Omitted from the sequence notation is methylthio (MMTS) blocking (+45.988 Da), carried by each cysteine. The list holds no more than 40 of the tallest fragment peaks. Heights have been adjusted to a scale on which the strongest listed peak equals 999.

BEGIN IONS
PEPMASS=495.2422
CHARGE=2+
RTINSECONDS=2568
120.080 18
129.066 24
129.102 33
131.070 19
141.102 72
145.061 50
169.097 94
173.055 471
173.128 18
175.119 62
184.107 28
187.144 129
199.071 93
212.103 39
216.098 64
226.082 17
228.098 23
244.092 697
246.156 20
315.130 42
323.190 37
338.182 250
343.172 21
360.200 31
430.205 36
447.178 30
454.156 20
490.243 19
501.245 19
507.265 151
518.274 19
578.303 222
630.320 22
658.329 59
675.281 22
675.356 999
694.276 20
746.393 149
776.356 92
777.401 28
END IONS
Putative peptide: DGAAPAFNAR - near certain
PTMs: none
Molecular formula: C42H64N14O14
Calculated mass: 988.4726 Da
Precursor error: -2.8 ppm
Bonds covered: 8 of 9
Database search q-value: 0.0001
From protein: Uncharacterized protein (AXG93_773s1690, A0A176WA71)
Observed mass: 988.470 Da
Stretches of unproven order: D1-G2
Assignments:
* 120.080 = F immonium
* 129.066 = GA internal
* 141.102 = AP-CO internal
* 145.061 = a2
* 169.097 = AP internal
* 173.055 = b2
* 175.119 = y1
* 216.098 = a3
* 226.082 = b3-H2O
* 244.092 = b3
* 246.156 = y2
* 315.130 = b4
* 338.182 = y6 2+
* 343.172 = y3-NH3
* 360.200 = y3
* 430.205 = PAFN internal
* 490.243 = y4-NH3
* 501.245 = PAFNA internal
* 507.265 = y4
* 578.303 = y5
* 658.329 = y6-NH3
* 675.356 = y6
* 746.393 = y7

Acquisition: Taxonomy: Marchantia polymorpha. The protein sample was treated with trypsin for digestion. Instrument used: Orbitrap Exploris 480. Fragmentation used: HCD.